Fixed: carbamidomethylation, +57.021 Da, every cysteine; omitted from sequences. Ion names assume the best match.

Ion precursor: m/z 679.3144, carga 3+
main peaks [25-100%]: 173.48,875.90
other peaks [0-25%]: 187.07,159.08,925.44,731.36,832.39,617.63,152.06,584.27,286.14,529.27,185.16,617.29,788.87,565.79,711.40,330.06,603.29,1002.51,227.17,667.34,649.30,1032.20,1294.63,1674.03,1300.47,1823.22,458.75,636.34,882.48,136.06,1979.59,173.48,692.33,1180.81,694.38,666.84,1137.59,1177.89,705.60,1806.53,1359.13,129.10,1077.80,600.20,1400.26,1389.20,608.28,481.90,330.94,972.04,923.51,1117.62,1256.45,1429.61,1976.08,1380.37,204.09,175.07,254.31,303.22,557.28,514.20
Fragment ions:
mz,ion
711.40,y5+
666.84,y10++
731.36,y11++ +E
788.87,y12++ +D
875.90,y14++ +SS
584.27,y14+++
925.44,y15++ +V
617.29,y15+++
187.07,b2+ +DA
286.14,b3+ +V
694.38,y5-NH3+
159.08,a2+
617.63,y15+++ iso1
667.34,y10++ iso1
Peptide: DAVSSDEKCEGFPWRPR
Reliability: 90%
Other candidates: none
Calculated monoisotopic mass: 2034.9218 Da
Intensity explained: 36%
From protein: Thioredoxin domain-containing protein (CHLRE_02g093750v5, A0A2K3E1G0)
Position in protein: 166-182
Protein's organism: Chlamydomonas reinhardtii
Measured neutral mass: 2034.921 Da

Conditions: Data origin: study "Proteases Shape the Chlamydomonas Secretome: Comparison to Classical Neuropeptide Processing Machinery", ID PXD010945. Derived from Chlamydomonas reinhardtii. Recorded for this sample: material: soluble secretome of mating gametes; extract: SDS-PAGE gel slice, tryptic digest. The proteins were cleaved with trypsin. Acquired on Orbitrap Fusion with HCD.